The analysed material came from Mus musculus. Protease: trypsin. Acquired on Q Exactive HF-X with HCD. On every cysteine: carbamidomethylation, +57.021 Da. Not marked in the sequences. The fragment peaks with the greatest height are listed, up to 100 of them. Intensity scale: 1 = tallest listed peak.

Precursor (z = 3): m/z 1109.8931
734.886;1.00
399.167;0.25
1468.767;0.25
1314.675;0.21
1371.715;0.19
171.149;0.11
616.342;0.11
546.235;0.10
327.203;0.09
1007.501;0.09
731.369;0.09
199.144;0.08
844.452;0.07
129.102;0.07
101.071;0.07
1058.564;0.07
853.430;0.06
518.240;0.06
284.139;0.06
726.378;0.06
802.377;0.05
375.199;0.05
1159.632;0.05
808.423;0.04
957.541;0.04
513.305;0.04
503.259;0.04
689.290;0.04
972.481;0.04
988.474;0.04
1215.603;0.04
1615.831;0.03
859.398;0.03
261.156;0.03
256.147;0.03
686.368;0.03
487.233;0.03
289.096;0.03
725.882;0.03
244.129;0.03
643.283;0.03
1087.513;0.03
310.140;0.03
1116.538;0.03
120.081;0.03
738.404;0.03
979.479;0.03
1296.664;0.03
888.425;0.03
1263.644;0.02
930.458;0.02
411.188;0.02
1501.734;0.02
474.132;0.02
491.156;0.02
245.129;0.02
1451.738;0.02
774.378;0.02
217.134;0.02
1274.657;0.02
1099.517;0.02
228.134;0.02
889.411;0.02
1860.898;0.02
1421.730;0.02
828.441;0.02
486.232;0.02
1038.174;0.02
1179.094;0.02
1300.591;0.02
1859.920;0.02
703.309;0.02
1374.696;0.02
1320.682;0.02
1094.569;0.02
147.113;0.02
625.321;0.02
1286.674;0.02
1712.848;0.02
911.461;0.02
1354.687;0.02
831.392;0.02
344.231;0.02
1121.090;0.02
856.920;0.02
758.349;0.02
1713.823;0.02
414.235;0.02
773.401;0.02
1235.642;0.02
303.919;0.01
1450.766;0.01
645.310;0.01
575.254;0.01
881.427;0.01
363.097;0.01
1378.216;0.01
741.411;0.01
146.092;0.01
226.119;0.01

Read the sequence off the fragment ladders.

The precursor m/z of 1109.8931 at charge 3+ translates to a neutral mass of 3326.657 Da.

Reading the y ions from the C-terminus, with water plus a proton (19.018) as the start:
y1 147.113: +128.095 = K
y2 261.156: +114.043 = N
y3 375.199: +114.043 = N
y4 503.259: +128.060 = Q
y5 616.342: +113.083 = L/I
y6 731.369: +115.027 = D
y7 844.452: +113.083 = L/I
y8 957.541: +113.089 = L/I
y10 1159.632: +202.091 = perhaps A + M, or T + T (order unknown)
y11 1274.657: +115.025 = D
y12 1371.715: +97.058 = P
y13 1468.767: +97.052 = P
y14 1615.831: +147.064 = F
Gap between the last y ion and the whole peptide (MH+): 1711.83 = unidentified residues

b series read N-terminus first; origin at a proton (1.007):
b2 199.144: +198.137 = perhaps V + V
b3 327.203: +128.059 = Q
b4 487.233: +160.030 = C(+57.02)
b6 689.290: +202.057 = perhaps D + S (order unknown)
b7 802.377: +113.087 = L/I
b8 859.398: +57.021 = G
b9 972.481: +113.083 = L/I
b10 1087.513: +115.032 = D
b11 1215.603: +128.090 = K
b12 1314.675: +99.072 = V
b ion 1712.848: +398.173 = unidentified residues
b ion 1859.920: +147.072 = F

Putting the steps together: {198.137}QC{202.057}LGLDKV{398.173}FPPD{202.091}LLDLQNNK. This is not a full sequence. L stands for leucine or isoleucine, which have the same mass.

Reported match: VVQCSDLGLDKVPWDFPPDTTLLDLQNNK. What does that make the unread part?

198.137 = VV (calculated 198.137)
202.057 = SD (calculated 202.059)
398.173 = PWD (calculated 398.159)
202.091 = TT (calculated 202.095)
The whole peptide comes to 3326.649 Da, against 3326.657 measured.

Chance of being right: 0.99
Fragment ions: 147.113 is y1, 261.156 is y2, 375.199 is y3, 503.259 is y4, 616.342 is y5, 731.369 is y6, 844.452 is y7, 957.541 is y8, 1159.632 is y10, 1274.657 is y11, 1371.715 is y12, 1468.767 is y13, 734.886 is y13^2+, 1615.831 is y14, 808.423 is y14^2+, 1007.501 is y17^2+, 1121.090 is y19^2+, 1263.644 is y22^2+, 199.144 is b2, 327.203 is b3, 487.233 is b4, 689.290 is b6, 802.377 is b7, 859.398 is b8, 972.481 is b9, 1087.513 is b10, 1215.603 is b11, 1314.675 is b12, 1712.848 is b15, 856.920 is b15^2+, 1859.920 is b16, 930.458 is b16^2+, 129.102 is y1-H2O, 244.129 is y2-NH3, 486.232 is y4-NH3, 1354.687 is y12-NH3, 1450.766 is y13-H2O, 1451.738 is y13-NH3, 725.882 is y13-H2O^2+, 726.378 is y13-NH3^2+, 1713.823 is y15-NH3, 1296.664 is b12-H2O, 171.149 is a2, 774.378 is a7, 1286.674 is a12, 217.134 is internal FP-CO, 228.134 is internal VQ, 245.129 is internal FP, 256.147 is internal PW-CO, 284.139 is internal PW, 289.096 is internal QC, 310.140 is internal PPD, 363.097 is internal CSD, 399.167 is internal PWD, 411.188 is internal PPDT, 414.235 is internal GLDK, 491.156 is internal QCSD, 546.235 is internal PWDF, 625.321 is internal PPDTTL, 101.071 is immonium Q, 120.081 is immonium F